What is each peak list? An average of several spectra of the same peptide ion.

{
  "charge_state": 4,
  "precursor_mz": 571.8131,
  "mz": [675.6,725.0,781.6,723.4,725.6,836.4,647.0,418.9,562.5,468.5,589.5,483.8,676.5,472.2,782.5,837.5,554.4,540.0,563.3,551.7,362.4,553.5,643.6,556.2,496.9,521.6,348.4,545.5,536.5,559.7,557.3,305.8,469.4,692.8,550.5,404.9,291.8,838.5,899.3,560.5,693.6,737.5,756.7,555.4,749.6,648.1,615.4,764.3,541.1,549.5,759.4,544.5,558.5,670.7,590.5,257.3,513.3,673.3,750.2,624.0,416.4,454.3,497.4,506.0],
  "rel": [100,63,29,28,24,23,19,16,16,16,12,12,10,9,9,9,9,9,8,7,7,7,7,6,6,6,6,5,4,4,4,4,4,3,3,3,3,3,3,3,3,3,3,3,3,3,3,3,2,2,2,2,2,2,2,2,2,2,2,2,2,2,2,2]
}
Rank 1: C[Carbamidomethyl]VRPPIIVGDVYRPAPM[Oxidation]TVK, probability 99%
Modifications: carbamidomethylation on C1 and oxidation on M17
Chemical formula: C102H170N28O27S2
Share of listed intensity explained: 61%
Protein: Probable 5-methyltetrahydropteroyltriglutamate--homocysteine methyltransferase (met26, Q9UT19)
Protein positions: 527-546
Residues the ladder does not order: C1-P4, P5-I6, G9-D10, Y12-R13, P14-K20
Peaks accounted for:
418.9 b7 2+
468.5 b8 2+
483.8 y13 3+
513.3 b4
540.0 y9 2+
554.4 b10 2+
589.5 y10 2+
647.0 y11 2+ or b17 3+
675.6 y12 2+
723.4 b6
725.0 y13 2+
759.4 y7
781.6 y14 2+
836.4 b7
837.5 b7 13C

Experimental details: The sample under study is from Schizosaccharomyces pombe. Fragmentation type: CID. Expect fragment mass errors of up to 0.5 m/z.